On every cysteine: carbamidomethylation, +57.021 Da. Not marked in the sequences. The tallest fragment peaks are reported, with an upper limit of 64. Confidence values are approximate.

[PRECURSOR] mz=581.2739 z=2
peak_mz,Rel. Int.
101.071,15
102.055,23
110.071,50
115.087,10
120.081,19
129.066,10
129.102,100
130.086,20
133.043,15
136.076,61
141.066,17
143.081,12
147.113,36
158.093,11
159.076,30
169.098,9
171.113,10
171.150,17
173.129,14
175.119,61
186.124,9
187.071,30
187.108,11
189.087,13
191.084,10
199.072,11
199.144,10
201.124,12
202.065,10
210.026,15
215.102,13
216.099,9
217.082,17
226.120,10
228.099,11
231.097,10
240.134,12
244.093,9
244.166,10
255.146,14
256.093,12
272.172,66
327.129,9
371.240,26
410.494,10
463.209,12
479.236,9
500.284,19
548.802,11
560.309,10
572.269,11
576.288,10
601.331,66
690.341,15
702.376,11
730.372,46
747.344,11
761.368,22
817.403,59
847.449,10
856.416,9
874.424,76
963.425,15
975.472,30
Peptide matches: {"ADTGSETEVPR": "99%"}
Mods: none; Elemental formula: C46H76N14O21; Calculated mass: 1160.5309 Da; Precursor mass error: +2.0 ppm; Intensity explained: 47%; Bonds covered: 9 of 10; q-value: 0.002; Precursor neutral mass: 1160.533 Da; Termini: one end was not made by the enzyme
Fragment annotation:
y1 175.119
y2 272.172
y3 371.240
y4 500.284
y5 601.331
y6 730.372
y7 817.403
y8 874.424
y9 975.472
b2 187.071
y1-NH3 158.093
y2-NH3 255.146
y8-H2O 856.416
y9-H2O(2+) 479.236
b4-H2O 327.129
a2 159.076
precursor-H2O(2+) 572.269
internal-DT-CO 189.087
internal-DT-H2O 199.072
internal-DT 217.082
internal-ET 231.097
Imm-E 102.055

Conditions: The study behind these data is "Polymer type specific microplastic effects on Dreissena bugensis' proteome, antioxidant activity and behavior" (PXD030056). Organism: Dreissena rostriformis bugensis. The sample: material: digestive gland. Peptides were produced with trypsin as the protease. The instrument in this experiment was Q Exactive HF-X.